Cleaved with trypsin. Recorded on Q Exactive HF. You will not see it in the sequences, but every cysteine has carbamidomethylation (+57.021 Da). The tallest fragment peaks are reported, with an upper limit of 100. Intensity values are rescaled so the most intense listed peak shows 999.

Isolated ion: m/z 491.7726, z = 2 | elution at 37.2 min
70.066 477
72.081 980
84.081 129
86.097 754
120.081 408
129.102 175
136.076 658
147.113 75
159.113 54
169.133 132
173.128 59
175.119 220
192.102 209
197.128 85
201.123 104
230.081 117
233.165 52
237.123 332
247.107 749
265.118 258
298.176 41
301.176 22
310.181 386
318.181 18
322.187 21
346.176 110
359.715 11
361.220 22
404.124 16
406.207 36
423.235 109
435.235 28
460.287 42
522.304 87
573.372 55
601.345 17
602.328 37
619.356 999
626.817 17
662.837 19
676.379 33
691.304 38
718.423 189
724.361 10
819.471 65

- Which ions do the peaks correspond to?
  * 175.12 = y(1)
* 322.19 = y(2)
* 423.24 = y(3)
* 522.30 = y(4)
* 619.36 = y(5)
* 310.18 = y(5)++
* 718.42 = y(6)
* 359.72 = y(6)++
* 819.47 = y(7)
* 265.12 = b(2)
* 406.21 = y(3)-NH3
* 601.35 = y(5)-H2O
* 602.33 = y(5)-NH3
* 301.18 = y(5)-H2O++
* 247.11 = b(2)-H2O
* 346.18 = b(3)-H2O
* 237.12 = a(2)
* 169.13 = int. VP-CO
* 173.13 = int. TV-CO
* 197.13 = int. VP
* 201.12 = int. TV
* 298.18 = int. TVP
* 70.07 = P immonium
* 72.08 = V immonium
* 120.08 = F immonium
* 136.08 = Y immonium

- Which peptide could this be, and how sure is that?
  YTVPVTFR
Probability correct: 99%

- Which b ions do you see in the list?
  b2.

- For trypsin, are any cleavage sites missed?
  Zero.

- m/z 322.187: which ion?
  m/z 322.187 is y(2): the last 2 residues (FR), charge 1+.

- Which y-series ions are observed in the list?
  y1, y2, y3, y4, y5, y6 and y7.